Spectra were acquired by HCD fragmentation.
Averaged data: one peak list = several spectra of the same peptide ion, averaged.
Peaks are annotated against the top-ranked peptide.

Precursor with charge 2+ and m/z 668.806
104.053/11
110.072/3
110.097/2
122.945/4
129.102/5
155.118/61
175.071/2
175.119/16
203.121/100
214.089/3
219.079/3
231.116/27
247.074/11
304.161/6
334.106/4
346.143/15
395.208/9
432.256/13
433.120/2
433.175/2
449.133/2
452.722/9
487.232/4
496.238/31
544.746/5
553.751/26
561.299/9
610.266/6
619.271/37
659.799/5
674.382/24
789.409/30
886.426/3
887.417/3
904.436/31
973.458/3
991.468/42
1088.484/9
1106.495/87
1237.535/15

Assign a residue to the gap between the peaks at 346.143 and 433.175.
The observed gap, 87.032, agrees with the residue mass of serine (S), 87.032.

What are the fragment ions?
  175.119 y1 +R
  304.161 y2 +E
  432.256 y3 +K
  561.299 y4 +E
  674.382 y5 +L
  789.409 y6 +D
  395.208 y6(2+)
  904.436 y7 +N[Deamidated]
  452.722 y7(2+)
  991.468 y8 +S
  496.238 y8(2+)
  1106.495 y9 +D
  553.751 y9(2+)
  1237.535 y10 +M
  619.271 y10(2+)
  231.116 b2 +VM
  346.143 b3 +D
  433.175 b4 +S
  886.426 y7-18
  887.417 y7-17
  973.458 y8-18
  487.232 y8-18(2+)
  1088.484 y9-18
  544.746 y9-18(2+)
  610.266 y10-18(2+)
  203.121 a2
  659.799 parent-18(2+)
  219.079 int. MD-28
  247.074 int. MD
  334.106 int. MDS
  433.120 int. DSN[Deamidated]D
  449.133 int. MDSN[Deamidated]
  104.053 immonium M

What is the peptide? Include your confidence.
VMDSN[Deamidated]DLEKER, 0.99